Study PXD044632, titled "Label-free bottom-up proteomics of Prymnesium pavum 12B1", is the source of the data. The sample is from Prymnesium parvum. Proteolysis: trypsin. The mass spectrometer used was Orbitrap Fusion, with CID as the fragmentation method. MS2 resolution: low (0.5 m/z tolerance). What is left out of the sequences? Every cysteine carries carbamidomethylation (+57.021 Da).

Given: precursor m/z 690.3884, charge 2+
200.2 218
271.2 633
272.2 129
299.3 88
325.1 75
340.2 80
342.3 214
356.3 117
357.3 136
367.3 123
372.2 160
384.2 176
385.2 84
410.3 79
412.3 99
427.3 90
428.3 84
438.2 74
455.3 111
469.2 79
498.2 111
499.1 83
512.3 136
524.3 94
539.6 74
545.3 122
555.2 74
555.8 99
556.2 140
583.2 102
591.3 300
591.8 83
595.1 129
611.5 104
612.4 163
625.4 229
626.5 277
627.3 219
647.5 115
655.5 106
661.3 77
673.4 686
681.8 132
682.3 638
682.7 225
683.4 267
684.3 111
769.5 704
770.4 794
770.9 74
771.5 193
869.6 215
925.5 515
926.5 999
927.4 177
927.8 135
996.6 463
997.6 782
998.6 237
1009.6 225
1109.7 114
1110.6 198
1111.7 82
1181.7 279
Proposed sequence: AQAIAGVSGPRPAGK, probability 0.99
Molecular formula: C59H102N20O18; Backbone bonds with an ion: 9 of 14; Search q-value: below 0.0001; Source protein: Nucleoside-diphosphate kinase (AB1Y20_013853, A0AB34IGK2); Organism: Prymnesium parvum; Order not shown by the fragments: A1-Q2, P10-R11, P12-K15
Annotation:
* 372.2 = y4
* 625.4 = y6
* 682.3 = y7
* 769.5 = y8
* 925.5 = y10
* 996.6 = y11
* 1109.7 = y12
* 555.2 = y12++
* 200.2 = b2
* 271.2 = b3
* 384.2 = b4
* 455.3 = b5
* 512.3 = b6
* 611.5 = b7
* 438.2 = b5-NH3
* 356.3 = a4
* 427.3 = a5